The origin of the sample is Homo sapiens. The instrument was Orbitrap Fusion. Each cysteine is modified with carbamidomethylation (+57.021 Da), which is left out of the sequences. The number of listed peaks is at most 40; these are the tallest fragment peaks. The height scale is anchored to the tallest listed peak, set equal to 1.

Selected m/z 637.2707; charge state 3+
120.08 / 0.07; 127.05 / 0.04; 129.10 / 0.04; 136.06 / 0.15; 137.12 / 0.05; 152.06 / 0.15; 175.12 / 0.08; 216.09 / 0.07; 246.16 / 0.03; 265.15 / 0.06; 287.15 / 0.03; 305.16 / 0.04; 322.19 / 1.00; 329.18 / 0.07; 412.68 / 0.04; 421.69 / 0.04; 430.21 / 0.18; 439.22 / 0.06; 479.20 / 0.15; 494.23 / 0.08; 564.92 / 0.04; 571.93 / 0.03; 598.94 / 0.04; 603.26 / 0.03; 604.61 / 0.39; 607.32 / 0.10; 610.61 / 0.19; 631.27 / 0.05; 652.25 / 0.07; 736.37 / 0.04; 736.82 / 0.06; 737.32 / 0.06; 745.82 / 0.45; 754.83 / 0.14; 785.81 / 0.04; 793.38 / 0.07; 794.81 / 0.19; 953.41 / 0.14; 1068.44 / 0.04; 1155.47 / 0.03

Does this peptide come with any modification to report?
Yes; phosphorylation on S4.

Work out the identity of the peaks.
120.08: imm F, 175.12: y1, 265.15: b4-H3PO4++, 287.15: b2-NH3, 305.16: y2-NH3, 322.19: y2, 329.18: b5-H3PO4++, 412.68: b6-H2O++, 421.69: b6++, 430.21: b7-H3PO4++, 479.20: b7++, 494.23: y4, 603.26: b10-H3PO4++, 604.61: p-H3PO4+++, 607.32: y5, 631.27: p-H2O+++, 652.25: b10++, 736.37: y6, 745.82: b13-H3PO4++, 754.83: y13-H3PO4++, 785.81: b13-H2O++, 793.38: y7, 794.81: b13++, 953.41: y8, 1068.44: y9, 1155.47: y10

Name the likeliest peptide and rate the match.
FRRS(+79.97)QSDCGELGDFR
Reliability: firm

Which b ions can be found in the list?
b6, b7, b10 and b13.